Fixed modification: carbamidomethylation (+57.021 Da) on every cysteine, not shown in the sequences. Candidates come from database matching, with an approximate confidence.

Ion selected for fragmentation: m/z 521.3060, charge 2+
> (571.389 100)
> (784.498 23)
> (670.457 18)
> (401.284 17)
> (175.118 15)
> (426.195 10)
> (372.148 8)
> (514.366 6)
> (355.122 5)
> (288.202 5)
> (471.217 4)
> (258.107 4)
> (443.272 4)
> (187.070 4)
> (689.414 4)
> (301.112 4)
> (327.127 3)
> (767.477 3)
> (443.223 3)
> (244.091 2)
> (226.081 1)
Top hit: AGENVGLLLR
Chance of being right: 0.99
Not ruled out: none
Modifications: none | Monoisotopic mass: 1040.5978 Da | Mass error: -0.4 ppm | Intensity explained: 91% | Order not fixed by the main ion series: A1-E3
Peak labels:
175.118: y1
288.202: y2
401.284: y3
514.366: y4
571.389: y5
670.457: y6
784.498: y7
258.107: b3
372.148: b4
471.217: b5
767.477: y7-NH3
355.122: b4-NH3
443.223: a5
187.070: GE internal
226.081: EN-H2O internal
244.091: EN internal
301.112: GEN internal

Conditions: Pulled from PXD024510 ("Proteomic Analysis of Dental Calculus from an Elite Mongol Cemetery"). Conditions of this sample: organism: Homo sapiens; material: dental calculus (archaeological); extract: SP3 protein extraction, trypsin digest. The proteins underwent trypsin digestion. These spectra were measured on Q Exactive.